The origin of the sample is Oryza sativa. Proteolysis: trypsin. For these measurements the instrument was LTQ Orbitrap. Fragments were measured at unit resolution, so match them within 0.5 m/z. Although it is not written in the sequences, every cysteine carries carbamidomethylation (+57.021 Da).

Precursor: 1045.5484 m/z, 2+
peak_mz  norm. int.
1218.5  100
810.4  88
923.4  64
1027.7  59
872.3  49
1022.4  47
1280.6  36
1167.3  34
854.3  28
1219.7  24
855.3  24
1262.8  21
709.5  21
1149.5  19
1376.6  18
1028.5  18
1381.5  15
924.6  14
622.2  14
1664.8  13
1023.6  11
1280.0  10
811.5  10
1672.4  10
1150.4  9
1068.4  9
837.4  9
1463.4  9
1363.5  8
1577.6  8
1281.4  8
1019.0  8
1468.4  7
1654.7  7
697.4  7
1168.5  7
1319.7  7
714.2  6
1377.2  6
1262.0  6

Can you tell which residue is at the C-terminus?
Arginine, written R.

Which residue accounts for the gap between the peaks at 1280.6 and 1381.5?
Gap: 100.9 | Match: threonine (T) | Residue mass: 101.0

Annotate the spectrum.
- 622.2: y5
- 709.5: y6
- 810.4: y7
- 923.4: y8
- 1022.4: y9
- 1218.5: y11
- 1319.7: y12
- 1376.6: y13
- 1463.4: y14
- 1577.6: y15
- 1664.8: y16
- 714.2: b8
- 872.3: b10
- 1068.4: b12
- 1167.3: b13
- 1280.6: b14
- 1381.5: b15
- 697.4: b8-NH3
- 854.3: b10-H2O
- 1149.5: b13-H2O
- 1262.8: b14-H2O
- 1363.5: b15-H2O
- 1654.7: b18-H2O
- 811.5: y7 isotope
- 924.6: y8 isotope
- 1023.6: y9 isotope
- 1150.4: b13-H2O isotope
- 1168.5: b13 isotope
- 1219.7: y11 isotope
- 1281.4: b14 isotope

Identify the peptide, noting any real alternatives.
AAVLASNSGTPVVITSGFENR [confident]

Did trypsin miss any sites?
No site was missed.

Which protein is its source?
Delta-1-pyrroline-5-carboxylate synthase 1 (P5CS1, O04226), residues 245 to 265 (shared; other genes: 2).

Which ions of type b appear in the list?
b8, b10, b12, b13, b14 and b15.

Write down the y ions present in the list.
y5, y6, y7, y8, y9, y11, y12, y13, y14, y15 and y16.